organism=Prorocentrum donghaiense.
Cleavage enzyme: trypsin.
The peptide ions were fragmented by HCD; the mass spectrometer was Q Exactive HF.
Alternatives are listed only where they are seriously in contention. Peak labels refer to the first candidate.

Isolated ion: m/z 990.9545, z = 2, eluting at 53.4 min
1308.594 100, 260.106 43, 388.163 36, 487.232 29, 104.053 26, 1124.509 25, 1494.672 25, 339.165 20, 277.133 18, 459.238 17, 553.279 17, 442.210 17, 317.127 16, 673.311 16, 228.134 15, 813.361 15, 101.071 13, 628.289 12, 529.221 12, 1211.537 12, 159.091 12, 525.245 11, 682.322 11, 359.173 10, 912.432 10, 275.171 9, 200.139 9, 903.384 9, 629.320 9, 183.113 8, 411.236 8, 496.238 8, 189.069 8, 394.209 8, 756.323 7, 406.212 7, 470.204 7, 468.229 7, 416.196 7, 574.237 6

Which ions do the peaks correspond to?
* 275.171 = y3+ +GAK
* 406.212 = y4+ +M
* 553.279 = y5+ +F
* 682.322 = y6+ +E
* 813.361 = y7+ +M
* 912.432 = y8+ +V
* 1124.509 = y10+ +PD
* 1211.537 = y11+ +S
* 1308.594 = y12+ +P
* 1494.672 = y13+ +W
* 260.106 = b3+ +AGM
* 388.163 = b4+ +Q
* 487.232 = b5+ +V
* 673.311 = b6+ +W
* 200.139 = y2-H2O+
* 470.204 = b5-NH3+
* 101.071 = a2+
* 459.238 = a5+
* 189.069 = internal-GM
* 228.134 = internal-QV
* 317.127 = internal-GMQ
* 359.173 = internal-MQV
* 416.196 = internal-GMQV
* 496.238 = internal-PSPDV
* 104.053 = M immonium
* 159.091 = W immonium

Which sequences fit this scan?
AGMQVWPSPDVMEFMGAK [confident]

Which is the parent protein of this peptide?
DUF6815 domain-containing protein (PCOR1329_LOCUS20026, A0ABN9REF9, Prorocentrum cordatum), residues 315 to 332; it is shared, with other genes numbering 2.

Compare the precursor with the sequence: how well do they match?
The error is 0.0 ppm relative to the theoretical m/z of 990.9545.

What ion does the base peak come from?
The annotation at m/z 1308.594 is y12+, which stands for the last 12 residues (PSPDVMEFMGAK), charge 1+.